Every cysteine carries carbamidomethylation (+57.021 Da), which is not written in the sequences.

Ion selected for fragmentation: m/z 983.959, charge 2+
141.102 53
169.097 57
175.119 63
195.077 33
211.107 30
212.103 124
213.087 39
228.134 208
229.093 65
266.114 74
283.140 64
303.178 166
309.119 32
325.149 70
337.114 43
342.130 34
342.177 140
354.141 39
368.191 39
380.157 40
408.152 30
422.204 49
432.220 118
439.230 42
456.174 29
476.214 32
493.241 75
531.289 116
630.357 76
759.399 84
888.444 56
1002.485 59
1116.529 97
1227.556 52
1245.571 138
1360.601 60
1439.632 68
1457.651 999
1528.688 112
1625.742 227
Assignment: INNPAPDENNEEVVEQR (prob. 99%)
Modified residues: none
Formula: C80H127N25O33
Share of listed intensity explained: 91%
Bond coverage: 15 of 16
Precursor neutral mass: 1965.903 Da
Order not fixed by the main ion series: I1-N2
Interpreted peaks:
175.119 y1 +R
303.178 y2 +Q
432.220 y3 +E
531.289 y4 +V
630.357 y5 +V
759.399 y6 +E
888.444 y7 +E
1002.485 y8 +N
1116.529 y9 +N
1245.571 y10 +E
1360.601 y11 +D
1457.651 y12 +P
1528.688 y13 +A
1625.742 y14 +P
228.134 b2 +IN
342.177 b3 +N
439.230 b4 +P
1227.556 y10-H2O
1439.632 y12-H2O
211.107 b2-NH3
325.149 b3-NH3
422.204 b4-NH3
493.241 b5-NH3
141.102 int(PA-CO)
169.097 int(PA)
212.103 int(NP)
213.087 int(PD)
229.093 int(NN)
283.140 int(NPA)
342.130 int(PDE)
456.174 int(PDEN)

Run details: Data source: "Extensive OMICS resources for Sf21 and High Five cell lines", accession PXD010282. Organisms in this study: Spodoptera frugiperda and Trichoplusia ni. Conditions of this sample: strain: Sf21; material: cells; extract: tryptic peptides, high pH reversed-phase prefractionated; method: MaxQuant Andromeda peak list, HCD FTMS. Digested with trypsin. Fragment peaks have been charge-reduced to 1+ wherever their charge could be determined.